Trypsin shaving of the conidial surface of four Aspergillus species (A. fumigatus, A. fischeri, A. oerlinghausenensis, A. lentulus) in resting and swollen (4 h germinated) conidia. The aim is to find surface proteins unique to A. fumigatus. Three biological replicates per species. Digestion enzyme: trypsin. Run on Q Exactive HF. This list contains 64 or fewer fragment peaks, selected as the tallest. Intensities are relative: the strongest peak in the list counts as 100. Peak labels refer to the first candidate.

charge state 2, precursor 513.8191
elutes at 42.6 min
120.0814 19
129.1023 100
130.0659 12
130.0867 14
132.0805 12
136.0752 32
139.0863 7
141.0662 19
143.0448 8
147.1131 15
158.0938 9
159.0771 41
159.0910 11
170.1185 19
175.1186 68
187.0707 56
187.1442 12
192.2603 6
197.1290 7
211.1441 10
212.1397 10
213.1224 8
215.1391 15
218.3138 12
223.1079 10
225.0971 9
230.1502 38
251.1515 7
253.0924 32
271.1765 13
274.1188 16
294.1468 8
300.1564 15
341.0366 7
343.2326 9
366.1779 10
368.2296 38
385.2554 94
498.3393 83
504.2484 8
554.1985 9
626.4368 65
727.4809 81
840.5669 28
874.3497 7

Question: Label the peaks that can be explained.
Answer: 175.1186 = y1, 385.2554 = y3, 498.3393 = y4, 230.1502 = b2, 158.0938 = y1-NH3, 271.1765 = y2-NH3, 368.2296 = y3-NH3, 212.1397 = b2-H2O, 213.1224 = b2-NH3, 300.1564 = internal-AID

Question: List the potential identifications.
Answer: KTAIDLPIR (strong)

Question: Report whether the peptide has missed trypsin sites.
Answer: 1: after K1.

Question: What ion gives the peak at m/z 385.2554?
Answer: What appears at m/z 385.2554 is y3, namely the last 3 residues (PIR), charge 1+.